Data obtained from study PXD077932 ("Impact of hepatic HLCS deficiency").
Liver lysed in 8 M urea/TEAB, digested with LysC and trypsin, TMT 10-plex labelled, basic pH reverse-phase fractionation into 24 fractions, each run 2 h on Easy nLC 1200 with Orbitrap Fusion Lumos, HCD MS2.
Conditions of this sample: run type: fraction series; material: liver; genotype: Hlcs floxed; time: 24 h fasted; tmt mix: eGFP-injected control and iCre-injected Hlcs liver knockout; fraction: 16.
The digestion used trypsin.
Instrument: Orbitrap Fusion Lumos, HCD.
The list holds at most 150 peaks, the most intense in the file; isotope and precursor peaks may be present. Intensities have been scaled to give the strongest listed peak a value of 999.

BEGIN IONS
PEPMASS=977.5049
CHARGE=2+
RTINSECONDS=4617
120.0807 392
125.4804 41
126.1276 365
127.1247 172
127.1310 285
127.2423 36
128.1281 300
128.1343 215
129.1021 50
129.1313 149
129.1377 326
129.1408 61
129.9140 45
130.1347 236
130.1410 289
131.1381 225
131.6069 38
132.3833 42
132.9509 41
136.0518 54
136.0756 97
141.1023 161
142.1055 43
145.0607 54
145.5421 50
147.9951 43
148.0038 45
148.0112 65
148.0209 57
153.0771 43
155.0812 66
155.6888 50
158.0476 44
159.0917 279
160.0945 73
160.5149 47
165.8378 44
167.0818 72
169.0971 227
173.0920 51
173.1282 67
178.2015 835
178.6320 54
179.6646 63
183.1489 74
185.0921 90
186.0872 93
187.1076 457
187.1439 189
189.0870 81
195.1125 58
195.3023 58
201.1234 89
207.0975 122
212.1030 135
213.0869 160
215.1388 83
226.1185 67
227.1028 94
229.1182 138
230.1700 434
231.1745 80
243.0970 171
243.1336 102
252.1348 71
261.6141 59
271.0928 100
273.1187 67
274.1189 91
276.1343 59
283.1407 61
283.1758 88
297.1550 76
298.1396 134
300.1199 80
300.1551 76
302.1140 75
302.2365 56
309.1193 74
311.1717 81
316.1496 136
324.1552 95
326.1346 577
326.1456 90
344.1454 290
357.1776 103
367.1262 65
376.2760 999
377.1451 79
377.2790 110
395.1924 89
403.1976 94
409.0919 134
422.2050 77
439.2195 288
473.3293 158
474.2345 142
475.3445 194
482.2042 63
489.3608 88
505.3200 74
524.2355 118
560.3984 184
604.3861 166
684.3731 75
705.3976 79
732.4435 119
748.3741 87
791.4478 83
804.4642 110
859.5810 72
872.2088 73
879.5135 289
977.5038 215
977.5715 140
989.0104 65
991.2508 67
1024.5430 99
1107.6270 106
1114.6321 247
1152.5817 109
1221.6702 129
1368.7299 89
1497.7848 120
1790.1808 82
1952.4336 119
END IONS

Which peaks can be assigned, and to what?
376.2760 -> y1, 475.3445 -> y2, 604.3861 -> y3, 732.4435 -> y4, 879.5135 -> y5, 1107.6270 -> y7, 1221.6702 -> y8, 1368.7299 -> y9, 1497.7848 -> y10, 243.0970 -> b2, 344.1454 -> b3, 326.1346 -> b3-H2O, 439.2195 -> b4-H2O, 316.1496 -> a3, 977.5038 -> precursor++, 357.1776 -> int. QEV, 377.1451 -> int. FND, 120.0807 -> imm(F), 230.1700 -> cleaved tag, 126.1276 -> tag reporter, 127.1247 -> tag reporter, 127.1310 -> tag reporter, 128.1281 -> tag reporter, 128.1343 -> tag reporter, 129.1313 -> tag reporter, 129.1377 -> tag reporter, 129.1408 -> tag reporter, 130.1347 -> tag reporter, 130.1410 -> tag reporter, 131.1381 -> tag reporter, 231.1745 -> cleaved tag isotope, 377.2790 -> y1 isotope

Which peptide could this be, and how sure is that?
1. [Acetyl]-AETLEFNDIFQEVK[TMT6plex], probability 0.99

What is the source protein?
FACT complex subunit SSRP1 (Ssrp1, Q08943), residues 2 to 15.